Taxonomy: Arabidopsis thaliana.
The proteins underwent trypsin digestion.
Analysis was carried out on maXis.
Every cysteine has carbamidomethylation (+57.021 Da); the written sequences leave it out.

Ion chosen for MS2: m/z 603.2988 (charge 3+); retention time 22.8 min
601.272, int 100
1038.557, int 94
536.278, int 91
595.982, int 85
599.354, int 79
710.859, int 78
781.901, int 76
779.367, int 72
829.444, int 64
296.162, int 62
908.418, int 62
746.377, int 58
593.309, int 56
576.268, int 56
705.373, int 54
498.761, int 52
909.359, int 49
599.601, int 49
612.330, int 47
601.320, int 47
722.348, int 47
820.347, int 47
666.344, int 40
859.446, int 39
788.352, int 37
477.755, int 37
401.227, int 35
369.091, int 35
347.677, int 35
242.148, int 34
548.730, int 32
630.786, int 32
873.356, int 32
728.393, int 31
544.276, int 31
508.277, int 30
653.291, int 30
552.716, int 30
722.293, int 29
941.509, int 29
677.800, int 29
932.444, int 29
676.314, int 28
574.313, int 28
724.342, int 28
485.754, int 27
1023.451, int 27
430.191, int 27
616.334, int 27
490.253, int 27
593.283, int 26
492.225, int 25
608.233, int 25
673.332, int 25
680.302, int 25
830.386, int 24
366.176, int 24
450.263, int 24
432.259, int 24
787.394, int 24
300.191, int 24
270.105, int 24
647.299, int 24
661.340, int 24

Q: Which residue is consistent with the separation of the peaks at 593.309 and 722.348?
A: Difference 129.039, in line with glutamate (E) (residue mass 129.043).

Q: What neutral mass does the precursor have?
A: Multiplying (m/z − 1.00728) by 3 gives a neutral mass of 1806.875 Da.

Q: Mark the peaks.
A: 599.354 -> y5, 728.393 -> y6, 829.444 -> y7, 366.176 -> b3, 536.278 -> b5, 593.309 -> b6, 722.348 -> b7, 779.367 -> b8, 908.418 -> b9

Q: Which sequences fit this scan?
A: HEVAVGEGEATETTHIK - 0.99

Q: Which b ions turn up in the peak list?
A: b3, b5, b6, b7, b8 and b9.

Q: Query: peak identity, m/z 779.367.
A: m/z 779.367, ion b8, the first 8 residues (HEVAVGEG), charge 1+.